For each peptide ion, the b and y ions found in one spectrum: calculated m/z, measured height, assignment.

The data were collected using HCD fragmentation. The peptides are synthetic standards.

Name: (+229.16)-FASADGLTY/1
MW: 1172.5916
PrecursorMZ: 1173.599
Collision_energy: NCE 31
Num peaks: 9
283.13 2 y2
377.24 29 b1
448.28 30 b2
535.31 32 b3
606.34 19 b4
721.37 100 b5
778.39 53 b6
891.48 46 b7
992.53 21 b8

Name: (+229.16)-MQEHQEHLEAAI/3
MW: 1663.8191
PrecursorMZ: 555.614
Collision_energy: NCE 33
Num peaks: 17
132.10 25 y1
203.14 12 y2
274.18 1 y3
361.21 2 b1
378.19 5 b4++
442.22 6 b5++
489.27 2 b2
506.74 20 b6++
575.27 100 b7++
618.31 15 b3
631.81 24 b8++
696.33 62 b9++
731.85 45 b10++
755.37 6 b4
767.37 14 b11++
883.43 5 b5
1012.47 10 b6

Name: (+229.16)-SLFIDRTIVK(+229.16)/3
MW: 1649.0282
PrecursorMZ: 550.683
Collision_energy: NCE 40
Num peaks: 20
238.18 2 y2++
317.20 23 b1
376.28 71 y1
423.29 100 y5++
430.29 33 b2
475.34 83 y2
480.81 4 y6++
481.29 31 b6++
531.81 7 b7++
537.35 5 y7++
577.35 65 b3
588.35 7 b8++
588.43 27 y3
610.88 10 y8++
637.89 12 b9++
667.42 14 y9++
689.48 41 y4
690.44 31 b4
805.47 45 b5
1175.70 1 b8

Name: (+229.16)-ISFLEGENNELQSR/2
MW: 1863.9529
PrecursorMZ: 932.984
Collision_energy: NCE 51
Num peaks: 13
175.12 62 y1
262.15 19 y2
343.25 88 b1
390.21 9 y3
430.29 100 b2
503.29 12 y4
577.35 52 b3
632.34 2 y5
690.44 20 b4
819.48 11 b5
860.42 1 y7
876.50 7 b6
1005.55 2 b7